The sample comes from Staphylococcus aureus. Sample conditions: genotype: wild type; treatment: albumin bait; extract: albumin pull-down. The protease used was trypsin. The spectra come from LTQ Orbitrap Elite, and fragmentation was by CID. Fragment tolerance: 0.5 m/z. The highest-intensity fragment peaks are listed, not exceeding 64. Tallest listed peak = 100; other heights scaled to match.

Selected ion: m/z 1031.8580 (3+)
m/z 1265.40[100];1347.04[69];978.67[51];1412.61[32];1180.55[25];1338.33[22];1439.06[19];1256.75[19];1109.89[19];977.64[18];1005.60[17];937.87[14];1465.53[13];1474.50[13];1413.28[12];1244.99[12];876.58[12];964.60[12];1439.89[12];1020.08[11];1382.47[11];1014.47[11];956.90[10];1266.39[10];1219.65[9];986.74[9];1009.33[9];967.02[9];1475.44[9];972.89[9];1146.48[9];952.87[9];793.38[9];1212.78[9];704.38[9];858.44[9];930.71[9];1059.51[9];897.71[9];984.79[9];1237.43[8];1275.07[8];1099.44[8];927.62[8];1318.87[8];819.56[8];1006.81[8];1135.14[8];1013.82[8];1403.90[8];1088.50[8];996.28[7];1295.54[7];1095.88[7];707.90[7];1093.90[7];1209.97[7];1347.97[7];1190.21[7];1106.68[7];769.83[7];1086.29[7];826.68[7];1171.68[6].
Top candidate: AAQMYGINEVYLISHALLETGN[+0.9840]GTSQLAK, probable, 95%
Mods: deamidation on N22
Molecular formula: C136H217N35O45S
Error: +1.1 ppm
Matched intensity: 55%
Neutral mass: 3092.552 Da
Order taken from the database: G6-I7, N8-E9, L12-H15, A16-L17, G23-T24, S25-Q26
Labelled peaks: 704.38 y7 | 819.56 y8 | 876.58 y9 | 927.62 y18^2 | 977.64 y10 | 978.67 b9 | 984.79 y27^3 | 1009.33 y19^2 | 1059.51 b10-H2O or b19^2 | 1088.50 y11-H2O | 1106.68 y11 | 1109.89 b20^2 | 1180.55 y22^2 | 1219.65 y12 | 1265.40 y24^2 | 1275.07 b24^2 | 1347.04 y25^2 | 1382.47 b26^2 | 1403.90 y14 | 1412.61 y26^2 | 1439.06 b27^2 | 1465.53 b28-H2O^2 | 1474.50 b28^2